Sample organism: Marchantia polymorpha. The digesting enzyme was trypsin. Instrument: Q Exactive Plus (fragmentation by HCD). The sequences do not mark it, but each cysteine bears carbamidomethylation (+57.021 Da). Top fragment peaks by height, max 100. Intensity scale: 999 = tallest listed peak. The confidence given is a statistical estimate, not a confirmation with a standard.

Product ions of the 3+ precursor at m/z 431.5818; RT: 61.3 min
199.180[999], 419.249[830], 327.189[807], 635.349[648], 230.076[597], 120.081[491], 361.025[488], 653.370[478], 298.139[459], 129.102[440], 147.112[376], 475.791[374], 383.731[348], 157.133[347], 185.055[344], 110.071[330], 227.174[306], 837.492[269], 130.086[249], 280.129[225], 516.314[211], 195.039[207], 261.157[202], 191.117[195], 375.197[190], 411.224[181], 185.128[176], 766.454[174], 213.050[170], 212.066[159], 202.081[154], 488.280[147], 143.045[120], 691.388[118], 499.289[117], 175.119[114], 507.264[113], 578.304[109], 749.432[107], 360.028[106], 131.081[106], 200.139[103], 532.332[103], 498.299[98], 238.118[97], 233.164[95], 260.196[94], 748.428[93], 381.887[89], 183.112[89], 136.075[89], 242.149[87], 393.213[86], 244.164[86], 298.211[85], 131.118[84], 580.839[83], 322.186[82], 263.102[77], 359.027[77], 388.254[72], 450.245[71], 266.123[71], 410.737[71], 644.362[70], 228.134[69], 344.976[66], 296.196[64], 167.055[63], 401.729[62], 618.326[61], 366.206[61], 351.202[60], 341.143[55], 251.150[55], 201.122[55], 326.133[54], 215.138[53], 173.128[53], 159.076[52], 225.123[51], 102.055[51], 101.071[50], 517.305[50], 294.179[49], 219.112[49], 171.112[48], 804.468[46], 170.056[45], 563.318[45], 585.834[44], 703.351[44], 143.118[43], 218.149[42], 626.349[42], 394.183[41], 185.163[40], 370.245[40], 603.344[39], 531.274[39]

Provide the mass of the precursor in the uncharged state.
Computed: 1291.724 Da. Method: (m/z − 1.00728) × 3.

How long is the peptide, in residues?
It has 11 residues.

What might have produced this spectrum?
1. DNLLALHQQLK	99%

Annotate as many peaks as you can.
147.112  y(1) +K
260.196  y(2) +L
388.254  y(3) +Q
516.314  y(4) +Q
653.370  y(5) +H
327.189  y(5) 2+
766.454  y(6) +L
383.731  y(6) 2+
837.492  y(7) +A
419.249  y(7) 2+
475.791  y(8) 2+ +L
532.332  y(9) 2+ +L
230.076  b(2) +DN
129.102  y(1)-H2O
130.086  y(1)-NH3
370.245  y(3)-H2O
498.299  y(4)-H2O
499.289  y(4)-NH3
749.432  y(6)-NH3
410.737  y(7)-NH3 2+
580.839  y(10)-NH3 2+
212.066  b(2)-H2O
213.050  b(2)-NH3
326.133  b(3)-NH3
202.081  a(2)
298.211  internal LLA
322.186  internal ALH
394.183  internal HQQ
450.245  internal ALHQ
507.264  internal LHQQ
101.071  immonium Q
110.071  immonium H

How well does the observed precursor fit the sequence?
The error is -1.0 ppm relative to the theoretical m/z of 431.5822.

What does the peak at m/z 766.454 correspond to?
Ion y(6) is the peak at m/z 766.454: the last 6 residues (LHQQLK), charge 1+.

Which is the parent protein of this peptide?
Vacuolar protein sorting-associated protein 54 C-terminal domain-containing protein (Mp_5g09490, A0AAF6BGL7), residues 285 to 295 (shared; other genes: 1).

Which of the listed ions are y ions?
y1, y2, y3, y4, y5, y6, y7, y8 and y9.